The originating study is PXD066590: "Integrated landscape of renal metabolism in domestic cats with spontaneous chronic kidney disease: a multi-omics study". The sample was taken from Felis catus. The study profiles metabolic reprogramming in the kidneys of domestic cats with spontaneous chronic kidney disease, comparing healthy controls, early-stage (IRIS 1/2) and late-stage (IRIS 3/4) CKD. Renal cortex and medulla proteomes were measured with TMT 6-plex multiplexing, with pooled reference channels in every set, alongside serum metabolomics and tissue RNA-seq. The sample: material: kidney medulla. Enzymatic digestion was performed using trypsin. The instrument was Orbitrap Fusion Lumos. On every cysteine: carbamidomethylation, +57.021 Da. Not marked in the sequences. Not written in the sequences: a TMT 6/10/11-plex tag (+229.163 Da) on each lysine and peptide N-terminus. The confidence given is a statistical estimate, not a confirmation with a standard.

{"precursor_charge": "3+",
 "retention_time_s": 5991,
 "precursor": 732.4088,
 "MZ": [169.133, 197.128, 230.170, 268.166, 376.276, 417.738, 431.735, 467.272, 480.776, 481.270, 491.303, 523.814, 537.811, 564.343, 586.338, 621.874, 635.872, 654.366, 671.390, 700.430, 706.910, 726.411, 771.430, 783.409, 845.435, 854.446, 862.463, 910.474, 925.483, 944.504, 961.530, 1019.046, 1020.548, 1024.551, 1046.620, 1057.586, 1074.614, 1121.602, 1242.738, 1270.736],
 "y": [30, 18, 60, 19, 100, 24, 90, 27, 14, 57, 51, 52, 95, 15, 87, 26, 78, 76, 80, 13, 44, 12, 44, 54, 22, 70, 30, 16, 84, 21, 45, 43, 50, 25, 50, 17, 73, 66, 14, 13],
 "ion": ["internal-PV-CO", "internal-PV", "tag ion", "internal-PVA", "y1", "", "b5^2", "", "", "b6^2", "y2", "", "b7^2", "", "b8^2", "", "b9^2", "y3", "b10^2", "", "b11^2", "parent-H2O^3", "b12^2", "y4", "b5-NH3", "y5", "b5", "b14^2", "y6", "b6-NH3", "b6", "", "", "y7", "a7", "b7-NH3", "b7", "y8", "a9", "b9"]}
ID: FAREEVIPVAAEYDK (99%)
Chemical formula: C95[13C]8H161N21[15N]2O29; Theoretical neutral mass: 2194.2040 Da; Matched intensity: 85%; Cleavages seen: 10 of 14; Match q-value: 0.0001; Protein: Medium-chain specific acyl-CoA dehydrogenase, mitochondrial (ALDH1A3, A0ABI7Y1A1); Organism: Felis catus; Observed mass: 2194.205 Da